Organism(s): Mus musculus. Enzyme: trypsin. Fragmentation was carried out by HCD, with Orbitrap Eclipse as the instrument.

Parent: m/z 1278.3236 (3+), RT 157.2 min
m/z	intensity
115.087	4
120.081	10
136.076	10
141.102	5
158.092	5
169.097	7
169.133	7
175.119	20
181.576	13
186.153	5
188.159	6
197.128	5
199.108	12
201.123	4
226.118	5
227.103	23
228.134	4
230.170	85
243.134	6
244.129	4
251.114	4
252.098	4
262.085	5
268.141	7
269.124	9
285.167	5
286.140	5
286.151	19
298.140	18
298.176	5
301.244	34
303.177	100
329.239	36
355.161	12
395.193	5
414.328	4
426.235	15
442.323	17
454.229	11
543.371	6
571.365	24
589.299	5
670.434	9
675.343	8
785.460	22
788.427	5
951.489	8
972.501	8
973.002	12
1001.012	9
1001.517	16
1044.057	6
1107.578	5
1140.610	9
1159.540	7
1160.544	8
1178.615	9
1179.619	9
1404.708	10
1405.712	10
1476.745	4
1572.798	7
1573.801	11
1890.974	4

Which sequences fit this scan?
[TMT6plex]-VLEVDSERPVTC[Carbamidomethyl]TLDGLFPAPEAGVYLSLGDQR (99%)

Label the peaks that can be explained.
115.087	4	n/a
120.081	10	imm F
136.076	10	imm Y
141.102	5	internal-PA-CO
158.092	5	y(1)-NH3
169.097	7	internal-PA
169.133	7	internal-PV-CO
175.119	20	y(1)
181.576	13	n/a
186.153	5	n/a
188.159	6	n/a
197.128	5	internal-PV
199.108	12	internal-PE-CO
201.123	4	internal-VT
226.118	5	n/a
227.103	23	internal-PE
228.134	4	internal-AGV
230.170	85	cleaved tag
243.134	6	internal-LE
244.129	4	n/a
251.114	4	n/a
252.098	4	n/a
262.085	5	internal-TC[Carbamidomethyl]
268.141	7	n/a
269.124	9	n/a
285.167	5	y(2)-H2O
286.140	5	internal-LDG
286.151	19	y(2)-NH3
298.140	18	internal-APE
298.176	5	internal-PVT
301.244	34	a(1)
303.177	100	y(2)
329.239	36	b(1)
355.161	12	internal-PEAG
395.193	5	internal-PAPE
414.328	4	a(2)
426.235	15	n/a
442.323	17	b(2)
454.229	11	internal-PEAGV
543.371	6	a(3)
571.365	24	b(3)
589.299	5	n/a
670.434	9	b(4)
675.343	8	y(6)
785.460	22	b(5)
788.427	5	y(7)
951.489	8	y(8)
972.501	8	b(15)++
973.002	12	b(15)++ 13C
1001.012	9	b(16)++
1001.517	16	b(16)++ 13C
1044.057	6	n/a
1107.578	5	y(10)
1140.610	9	b(8)-NH3
1159.540	7	n/a
1160.544	8	n/a
1178.615	9	y(11)
1179.619	9	b(19)++
1404.708	10	y(13)
1405.712	10	y(13) 13C
1476.745	4	n/a
1572.798	7	y(15)
1573.801	11	y(15) 13C
1890.974	4	n/a